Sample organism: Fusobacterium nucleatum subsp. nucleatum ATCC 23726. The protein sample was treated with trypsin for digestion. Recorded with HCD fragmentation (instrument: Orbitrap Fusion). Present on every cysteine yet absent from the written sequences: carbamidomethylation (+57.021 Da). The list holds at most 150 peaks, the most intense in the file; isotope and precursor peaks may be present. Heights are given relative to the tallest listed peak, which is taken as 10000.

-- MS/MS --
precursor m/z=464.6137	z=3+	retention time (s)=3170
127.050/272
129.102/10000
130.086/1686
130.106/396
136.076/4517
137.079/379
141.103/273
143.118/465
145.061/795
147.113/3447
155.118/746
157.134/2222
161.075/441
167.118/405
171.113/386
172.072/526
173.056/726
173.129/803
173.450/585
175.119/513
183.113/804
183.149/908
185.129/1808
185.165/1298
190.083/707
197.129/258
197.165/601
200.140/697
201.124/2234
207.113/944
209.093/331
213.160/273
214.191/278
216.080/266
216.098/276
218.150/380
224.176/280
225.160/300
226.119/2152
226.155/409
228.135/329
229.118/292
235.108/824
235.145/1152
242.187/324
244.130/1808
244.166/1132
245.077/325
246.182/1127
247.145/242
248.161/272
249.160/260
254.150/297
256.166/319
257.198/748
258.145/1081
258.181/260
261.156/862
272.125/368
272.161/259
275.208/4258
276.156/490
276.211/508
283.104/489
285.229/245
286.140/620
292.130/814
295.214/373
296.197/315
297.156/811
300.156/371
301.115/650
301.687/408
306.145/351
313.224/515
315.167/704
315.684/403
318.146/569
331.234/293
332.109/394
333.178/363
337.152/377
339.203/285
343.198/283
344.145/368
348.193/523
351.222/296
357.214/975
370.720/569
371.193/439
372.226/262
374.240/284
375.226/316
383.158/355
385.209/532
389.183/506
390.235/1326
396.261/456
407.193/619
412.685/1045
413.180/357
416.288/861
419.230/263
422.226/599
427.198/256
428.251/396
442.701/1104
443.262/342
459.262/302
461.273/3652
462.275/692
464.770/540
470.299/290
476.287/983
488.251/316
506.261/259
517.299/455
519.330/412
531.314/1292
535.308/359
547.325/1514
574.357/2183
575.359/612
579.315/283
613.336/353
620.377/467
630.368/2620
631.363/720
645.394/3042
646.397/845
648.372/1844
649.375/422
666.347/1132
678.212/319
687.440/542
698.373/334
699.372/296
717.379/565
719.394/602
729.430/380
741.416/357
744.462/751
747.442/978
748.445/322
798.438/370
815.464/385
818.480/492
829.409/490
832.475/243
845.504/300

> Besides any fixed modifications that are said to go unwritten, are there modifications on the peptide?
No, none.

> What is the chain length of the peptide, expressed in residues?
13 residues.

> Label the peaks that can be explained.
y1 +K at 147.113; y2 +K at 275.208; y3 +D at 390.235; y4 +A at 461.273; y5 +I at 574.357; y6 +A at 645.394; y7 +V at 744.462; y8 +T at 845.504; b2 +KL at 242.187; b3 +A at 313.224; b4 +Y at 476.287; b5 +A at 547.325; b6 +T at 648.372; b7 +V at 747.442; b8 +A at 818.480; y1-H2O at 129.102; y1-NH3 at 130.086; y2-H2O at 257.198; y2-NH3 at 258.181; y3-H2O at 372.226; y4-H2O at 443.262; b2-H2O at 224.176; b2-NH3 at 225.160; b3-H2O at 295.214; b3-NH3 at 296.197; b4-NH3 at 459.262; b6-H2O at 630.368; b6-H2O(2+) at 315.684; b7-H2O at 729.430; a2 at 214.191; a3 at 285.229; a5 at 519.330; a6 at 620.377; internal ATV-H2O at 254.150; internal AIA at 256.166; internal ATV at 272.161; internal IAD at 300.156; internal AYA at 306.145; internal ADK at 315.167; internal ATVA at 343.198; internal LAY at 348.193; internal AIAD at 371.193; internal AYAT at 407.193; internal LAYA at 419.230; internal IADK at 428.251; Imm-Y at 136.076; y1-H2O+i at 130.106; Imm-Y+i at 137.079; y2+i at 276.211; y4+i at 462.275; y5+i at 575.359; y6+i at 646.397; b6+i at 649.375; b7+i at 748.445

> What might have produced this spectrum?
KLAYATVAIADKK
How sure: 98%

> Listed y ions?
y1, y2, y3, y4, y5, y6, y7 and y8.

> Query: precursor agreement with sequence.
Referenced to the computed m/z of 464.6134, the error is +0.6 ppm.

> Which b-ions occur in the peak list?
b2, b3, b4, b5, b6, b7 and b8.